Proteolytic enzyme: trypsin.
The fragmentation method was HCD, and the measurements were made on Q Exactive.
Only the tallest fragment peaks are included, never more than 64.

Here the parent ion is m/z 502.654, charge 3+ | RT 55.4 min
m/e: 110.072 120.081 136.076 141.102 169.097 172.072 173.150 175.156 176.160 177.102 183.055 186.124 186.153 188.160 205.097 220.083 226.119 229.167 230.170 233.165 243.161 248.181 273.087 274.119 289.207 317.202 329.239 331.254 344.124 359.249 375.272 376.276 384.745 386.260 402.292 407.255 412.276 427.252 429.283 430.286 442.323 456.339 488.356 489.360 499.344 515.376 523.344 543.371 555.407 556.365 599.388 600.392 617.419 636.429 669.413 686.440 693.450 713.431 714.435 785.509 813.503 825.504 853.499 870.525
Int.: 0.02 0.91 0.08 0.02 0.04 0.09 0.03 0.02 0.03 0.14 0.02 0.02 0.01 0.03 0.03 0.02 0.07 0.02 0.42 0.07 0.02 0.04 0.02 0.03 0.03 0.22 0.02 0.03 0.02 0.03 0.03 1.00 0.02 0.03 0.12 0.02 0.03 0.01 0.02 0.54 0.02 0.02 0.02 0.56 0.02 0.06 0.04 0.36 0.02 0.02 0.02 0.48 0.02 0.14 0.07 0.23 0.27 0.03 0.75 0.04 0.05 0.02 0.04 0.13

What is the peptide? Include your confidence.
(tmt)-SLLGNVGFIK(tmt)
Estimated probability: 99%
Other possibilities: nothing close

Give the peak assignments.
120.081 -> immonium F; 172.072 -> int GN; 177.102 -> int GF-CO; 205.097 -> int GF; 230.170 -> whole tag; 289.207 -> a_1; 317.202 -> b_1; 359.249 -> y_1-NH3; 376.276 -> y_1; 402.292 -> a_2; 412.276 -> b_2-H2O; 430.286 -> b_2; 489.360 -> y_2; 515.376 -> a_3; 543.371 -> b_3; 600.392 -> b_4; 636.429 -> y_3; 686.440 -> a_5; 693.450 -> y_4; 714.435 -> b_5; 785.509 -> a_6; 813.503 -> b_6; 853.499 -> b_7-NH3; 870.525 -> b_7

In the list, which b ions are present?
b1, b2, b3, b4, b5, b6 and b7.

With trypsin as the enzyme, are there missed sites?
Missed sites: 0.